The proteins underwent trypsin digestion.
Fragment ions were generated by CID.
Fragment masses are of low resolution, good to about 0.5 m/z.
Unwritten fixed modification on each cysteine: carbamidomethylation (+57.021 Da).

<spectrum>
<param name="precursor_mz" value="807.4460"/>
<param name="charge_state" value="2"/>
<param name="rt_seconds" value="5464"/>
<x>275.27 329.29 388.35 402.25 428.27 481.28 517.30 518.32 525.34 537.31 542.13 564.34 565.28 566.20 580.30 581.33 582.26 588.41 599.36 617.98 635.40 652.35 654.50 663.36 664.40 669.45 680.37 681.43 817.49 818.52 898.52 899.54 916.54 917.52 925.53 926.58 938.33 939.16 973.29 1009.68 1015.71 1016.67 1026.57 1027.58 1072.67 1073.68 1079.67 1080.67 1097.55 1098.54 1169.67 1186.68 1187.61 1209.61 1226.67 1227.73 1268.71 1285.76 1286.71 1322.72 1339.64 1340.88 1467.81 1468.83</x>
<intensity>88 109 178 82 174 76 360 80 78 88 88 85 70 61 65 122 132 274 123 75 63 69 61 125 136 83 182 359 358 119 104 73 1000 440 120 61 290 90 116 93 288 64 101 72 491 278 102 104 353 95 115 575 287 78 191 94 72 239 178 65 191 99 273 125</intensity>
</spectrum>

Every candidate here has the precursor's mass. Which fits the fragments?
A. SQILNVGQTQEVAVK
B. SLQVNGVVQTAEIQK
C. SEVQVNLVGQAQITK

B. For the b and y ions, the match counts are 3 for A, 20 for B and 2 for C.

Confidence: 0.99
Peak identities:
275.27 y_2
329.29 b_3
388.35 y_3
428.27 b_4
517.30 y_4
518.32 y_4 iso1
525.34 b_5-NH3
581.33 b_6-H2O
582.26 b_6-NH3
588.41 y_5
599.36 b_6
680.37 b_7-H2O
681.43 b_7-NH3
817.49 y_7
818.52 y_7 iso1
898.52 y_8-H2O
916.54 y_8
917.52 y_8 iso1
925.53 b_9
926.58 b_9 iso1
1015.71 y_9
1016.67 y_9 iso1
1026.57 b_10
1027.58 b_10 iso1
1072.67 y_10
1073.68 y_10 iso1
1079.67 b_11-H2O
1080.67 b_11-NH3
1097.55 b_11
1098.54 b_11 iso1
1169.67 y_11-NH3
1186.68 y_11
1187.61 y_11 iso1
1209.61 b_12-NH3
1226.67 b_12
1227.73 b_12 iso1
1268.71 y_12-NH3
1285.76 y_12
1286.71 y_12 iso1
1322.72 b_13-NH3
1339.64 b_13
1467.81 b_14
1468.83 b_14 iso1